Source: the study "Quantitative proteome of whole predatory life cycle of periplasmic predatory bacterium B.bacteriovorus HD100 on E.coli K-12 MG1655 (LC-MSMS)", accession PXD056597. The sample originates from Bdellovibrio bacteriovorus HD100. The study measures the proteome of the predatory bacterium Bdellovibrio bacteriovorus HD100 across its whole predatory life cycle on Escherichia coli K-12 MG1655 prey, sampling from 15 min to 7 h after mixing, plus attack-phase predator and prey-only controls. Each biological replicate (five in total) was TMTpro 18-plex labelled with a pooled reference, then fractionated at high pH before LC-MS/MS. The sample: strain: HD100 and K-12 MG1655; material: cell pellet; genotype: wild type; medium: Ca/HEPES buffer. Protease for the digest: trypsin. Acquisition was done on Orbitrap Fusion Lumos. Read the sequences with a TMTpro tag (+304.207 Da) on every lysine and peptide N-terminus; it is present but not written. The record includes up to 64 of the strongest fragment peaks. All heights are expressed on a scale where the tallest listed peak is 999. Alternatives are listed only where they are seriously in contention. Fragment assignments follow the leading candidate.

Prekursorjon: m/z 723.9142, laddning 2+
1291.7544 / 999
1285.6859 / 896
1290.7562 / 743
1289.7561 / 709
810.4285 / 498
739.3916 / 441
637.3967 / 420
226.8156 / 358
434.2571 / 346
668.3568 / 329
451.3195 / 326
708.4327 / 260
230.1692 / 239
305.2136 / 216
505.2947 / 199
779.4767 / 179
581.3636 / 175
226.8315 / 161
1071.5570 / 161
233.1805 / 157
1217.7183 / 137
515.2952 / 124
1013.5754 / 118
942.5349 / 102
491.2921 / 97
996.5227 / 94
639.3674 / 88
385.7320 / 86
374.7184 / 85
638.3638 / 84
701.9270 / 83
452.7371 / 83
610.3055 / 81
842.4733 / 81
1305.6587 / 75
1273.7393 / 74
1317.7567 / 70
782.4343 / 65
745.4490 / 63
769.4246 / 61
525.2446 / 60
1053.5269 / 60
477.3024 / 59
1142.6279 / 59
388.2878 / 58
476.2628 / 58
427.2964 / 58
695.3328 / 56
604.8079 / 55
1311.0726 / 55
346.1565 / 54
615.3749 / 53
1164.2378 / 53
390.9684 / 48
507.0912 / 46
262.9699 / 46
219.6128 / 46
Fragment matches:
y1 +K 451.3195
y2 +W 637.3967
y3 +A 708.4327
y4 +A 779.4767
y5 +Y 942.5349
y6 +A 1013.5754
b1 +E 434.2571
b2 +A 505.2947
b3 +Y 668.3568
b4 +A 739.3916
b5 +A 810.4285
b6 +W 996.5227
a2 477.3024
a5 782.4343
tag ion 305.2136
Call: EAYAAWK
Estimated probability: 99%
Modified residues: only the fixed ones | Molecular formula: C56[13C]14H105N11[15N]4O17 | Error: -1.8 ppm | Matched intensity: 35% | Bond coverage: 6 of 6 | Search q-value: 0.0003